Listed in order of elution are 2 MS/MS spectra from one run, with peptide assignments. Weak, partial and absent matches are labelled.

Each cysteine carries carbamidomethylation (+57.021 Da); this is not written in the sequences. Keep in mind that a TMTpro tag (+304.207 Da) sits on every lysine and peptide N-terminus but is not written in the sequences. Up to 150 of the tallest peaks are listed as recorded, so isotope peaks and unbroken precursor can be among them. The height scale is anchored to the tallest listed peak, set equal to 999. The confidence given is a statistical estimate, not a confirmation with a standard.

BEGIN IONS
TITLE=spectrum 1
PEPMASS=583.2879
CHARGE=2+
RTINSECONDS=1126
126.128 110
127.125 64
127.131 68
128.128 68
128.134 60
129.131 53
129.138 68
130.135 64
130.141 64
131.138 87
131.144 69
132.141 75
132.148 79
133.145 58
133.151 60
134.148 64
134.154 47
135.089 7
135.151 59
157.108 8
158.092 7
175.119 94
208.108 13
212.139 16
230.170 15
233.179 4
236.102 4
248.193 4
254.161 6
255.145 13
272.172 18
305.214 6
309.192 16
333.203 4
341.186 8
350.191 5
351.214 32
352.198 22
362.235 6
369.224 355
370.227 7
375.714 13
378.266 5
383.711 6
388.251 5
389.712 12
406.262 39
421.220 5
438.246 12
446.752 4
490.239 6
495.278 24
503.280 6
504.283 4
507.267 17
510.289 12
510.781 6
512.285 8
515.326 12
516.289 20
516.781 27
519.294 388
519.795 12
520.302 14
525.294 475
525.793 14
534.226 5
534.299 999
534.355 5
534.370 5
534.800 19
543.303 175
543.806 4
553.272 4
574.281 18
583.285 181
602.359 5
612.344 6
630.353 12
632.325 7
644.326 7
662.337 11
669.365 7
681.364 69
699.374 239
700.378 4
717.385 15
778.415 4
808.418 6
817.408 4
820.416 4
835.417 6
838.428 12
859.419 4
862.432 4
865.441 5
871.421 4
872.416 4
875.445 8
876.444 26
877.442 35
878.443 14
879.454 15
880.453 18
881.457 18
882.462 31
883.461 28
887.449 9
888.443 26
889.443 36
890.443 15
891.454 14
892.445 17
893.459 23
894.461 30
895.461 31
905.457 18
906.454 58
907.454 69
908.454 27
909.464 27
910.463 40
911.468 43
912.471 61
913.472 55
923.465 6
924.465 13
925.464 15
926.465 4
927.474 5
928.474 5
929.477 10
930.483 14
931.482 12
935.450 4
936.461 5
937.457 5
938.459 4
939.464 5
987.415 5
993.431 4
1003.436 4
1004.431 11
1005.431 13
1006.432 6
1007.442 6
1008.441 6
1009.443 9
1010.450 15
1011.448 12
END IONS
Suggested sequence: THSS(ph)PPR [fairly high]
Mods: phosphorylation on S4 | Cleavages seen: 5 of 6
Labelled peaks: 534.299 [parent-H3PO4++] | 369.224 [y3] | 699.374 [b4-H3PO4] | 583.285 [parent++] | 126.128 [reporter ion] | 175.119 [y1] | 131.138 [reporter ion] | 132.148 [reporter ion] | 132.141 [reporter ion] | 131.144 [reporter ion] | 128.128 [reporter ion] | 129.138 [reporter ion] | 127.131 [reporter ion] | 127.125 [reporter ion] | 130.135 [reporter ion] | 130.141 [reporter ion] | 134.148 [reporter ion] | 128.134 [reporter ion] | 133.151 [reporter ion] | 135.151 [reporter ion] | 133.145 [reporter ion] | 129.131 [reporter ion] | 134.154 [reporter ion] | 406.262 [b1] | 351.214 [y3-H2O] | 352.198 [y3-NH3] | 534.800 [parent-H3PO4++ isotope] | 574.281 [parent-H2O++] | 272.172 [y2] | 255.145 [y2-NH3] | 515.326 [a2] | 630.353 [b3] | 438.246 [y4-H3PO4] | 662.337 [y6-H3PO4] | 157.108 [y1-H2O] | 370.227 [y3 isotope] | 158.092 [y1-NH3] | 305.214 [whole tag] | 254.161 [y2-H2O] | 612.344 [b3-H2O] | 378.266 [a1] | 602.359 [a3] | 350.191 [b4-H3PO4++] | 700.378 [b4-H3PO4 isotope]

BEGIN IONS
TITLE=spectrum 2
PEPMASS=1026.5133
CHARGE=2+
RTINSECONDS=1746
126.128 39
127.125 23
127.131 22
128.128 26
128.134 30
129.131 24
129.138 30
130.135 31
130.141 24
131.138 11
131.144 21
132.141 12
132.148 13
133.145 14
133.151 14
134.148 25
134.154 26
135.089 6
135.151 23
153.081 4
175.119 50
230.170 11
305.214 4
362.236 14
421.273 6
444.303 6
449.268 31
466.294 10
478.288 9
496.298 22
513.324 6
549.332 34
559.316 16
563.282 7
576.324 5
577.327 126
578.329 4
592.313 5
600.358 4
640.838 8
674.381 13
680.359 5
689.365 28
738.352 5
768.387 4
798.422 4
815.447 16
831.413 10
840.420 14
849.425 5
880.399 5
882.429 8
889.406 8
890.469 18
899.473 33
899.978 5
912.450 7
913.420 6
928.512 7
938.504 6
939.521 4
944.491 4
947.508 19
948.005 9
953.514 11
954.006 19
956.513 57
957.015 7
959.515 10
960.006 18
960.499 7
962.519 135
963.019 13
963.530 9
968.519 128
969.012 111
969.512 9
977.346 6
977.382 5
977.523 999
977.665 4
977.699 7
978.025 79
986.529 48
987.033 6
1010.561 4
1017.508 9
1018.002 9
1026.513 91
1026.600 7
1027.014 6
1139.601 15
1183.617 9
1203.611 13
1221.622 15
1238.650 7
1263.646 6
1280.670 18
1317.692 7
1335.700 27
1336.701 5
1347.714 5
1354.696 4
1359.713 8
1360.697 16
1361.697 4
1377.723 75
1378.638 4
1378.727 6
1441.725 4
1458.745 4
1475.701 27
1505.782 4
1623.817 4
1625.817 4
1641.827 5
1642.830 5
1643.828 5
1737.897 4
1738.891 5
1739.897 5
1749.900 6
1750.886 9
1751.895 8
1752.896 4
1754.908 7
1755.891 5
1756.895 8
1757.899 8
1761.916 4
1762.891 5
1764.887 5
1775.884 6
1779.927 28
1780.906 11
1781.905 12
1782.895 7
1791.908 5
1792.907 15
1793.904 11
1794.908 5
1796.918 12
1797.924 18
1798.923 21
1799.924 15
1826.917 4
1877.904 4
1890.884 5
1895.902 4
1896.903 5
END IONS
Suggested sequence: GSQPPPAAESQSS(ph)LRR [very low] / GSQPPPAAESQS(ph)SLRR [very low] / GSQPPPAAES(ph)QSSLRR [very low]
The site of the modification is ambiguous.
Labelled peaks (first sequence): 977.523 [parent-H3PO4++] | 577.327 [b3] | 1026.513 [parent++] | 978.025 [parent-H3PO4++ isotope] | 1377.723 [y13-H3PO4] | 175.119 [y1] | 126.128 [reporter ion] | 549.332 [a3] | 130.135 [reporter ion] | 449.268 [b2] | 128.134 [reporter ion] | 129.138 [reporter ion] | 1779.927 [b15-H3PO4] | 689.365 [y13-H3PO4++] | 1475.701 [y13] | 134.154 [reporter ion] | 128.128 [reporter ion] | 134.148 [reporter ion] | 129.131 [reporter ion] | 130.141 [reporter ion] | 135.151 [reporter ion] | 127.125 [reporter ion] | 127.131 [reporter ion] | 131.144 [reporter ion] | 1280.670 [y12-H3PO4] | 890.469 [b15-H3PO4++] | 815.447 [y7-H3PO4] | 559.316 [b3-H2O] | 1139.601 [b9] | 133.151 [reporter ion] | 133.145 [reporter ion] | 362.236 [b1] | 132.148 [reporter ion] | 674.381 [b4] | 132.141 [reporter ion] | 131.138 [reporter ion] | 1018.002 [parent-H2O++ isotope] | 1017.508 [parent-H2O++] | 1183.617 [y11-H3PO4] | 640.838 [y12-H3PO4++] | 563.282 [internal-PPPAAE] | 913.420 [y7] | 1378.727 [y13-H3PO4 isotope] | 513.324 [y4-H3PO4] | 444.303 [y3] | 421.273 [a2] | 1027.014 [parent++ isotope] | 738.352 [y13++] | 592.313 [y11-H3PO4++] | 1010.561 [b8] | 944.491 [y8-H3PO4] | 1354.696 [b11] | 305.214 [whole tag] | 939.521 [b7] | 1441.725 [b12] | 1378.638 [y12] | 578.329 [b3 isotope] | 600.358 [y5-H3PO4] | 1877.904 [b15] | 1505.782 [y14-H3PO4] | 1623.817 [b14-H3PO4]

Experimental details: Material from Homo sapiens was analysed. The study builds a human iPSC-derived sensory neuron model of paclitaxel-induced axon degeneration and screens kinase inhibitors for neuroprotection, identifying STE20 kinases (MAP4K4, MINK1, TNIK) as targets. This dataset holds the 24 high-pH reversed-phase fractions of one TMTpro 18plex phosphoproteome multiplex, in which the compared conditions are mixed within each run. Sample details: run type: fraction series; extract: Fe-NTA phosphopeptide enrichment; fraction: 9. The digesting enzyme was trypsin. These are HCD spectra acquired on Orbitrap Ascend.